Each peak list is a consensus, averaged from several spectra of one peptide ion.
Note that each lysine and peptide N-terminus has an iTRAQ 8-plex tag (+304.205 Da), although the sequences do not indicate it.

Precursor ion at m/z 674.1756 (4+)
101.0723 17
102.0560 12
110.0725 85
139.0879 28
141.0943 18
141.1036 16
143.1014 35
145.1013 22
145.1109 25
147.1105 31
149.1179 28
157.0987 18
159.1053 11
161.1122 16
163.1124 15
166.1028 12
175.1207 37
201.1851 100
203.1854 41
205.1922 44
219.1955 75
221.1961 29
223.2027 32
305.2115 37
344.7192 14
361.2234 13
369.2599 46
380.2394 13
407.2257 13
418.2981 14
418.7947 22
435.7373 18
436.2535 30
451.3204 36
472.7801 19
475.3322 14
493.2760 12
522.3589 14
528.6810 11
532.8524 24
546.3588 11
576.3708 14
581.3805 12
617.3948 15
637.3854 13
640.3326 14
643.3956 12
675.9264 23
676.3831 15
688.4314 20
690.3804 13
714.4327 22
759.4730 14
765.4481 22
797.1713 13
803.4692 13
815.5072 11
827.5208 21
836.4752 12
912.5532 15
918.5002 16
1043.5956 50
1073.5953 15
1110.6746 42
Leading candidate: KVLDSKPSVLALNIQR
ID confidence: 99%
Monoisotopic mass: 2692.6731 Da
Cleavages seen: 10 of 15
Protein: Periplasmic serine endoprotease DegP (degP, P0C0V0)
Protein positions: 449-464
Species: Escherichia coli
Order taken from the database: P7-V9, L12-Q15
Matched peaks:
  101.0723 Imm-Q
  175.1207 y1
  305.2115 whole tag
  369.2599 b1 2+
  418.7947 b2 2+
  475.3322 b3 2+
  528.6810 b6 3+
  532.8524 b4 2+
  576.3708 b5 2+
  643.3956 y5
  714.4327 y6
  815.5072 y12 2+
  827.5208 y7
  1110.6746 y10

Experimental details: organism=Escherichia coli. Fragmentation by HCD.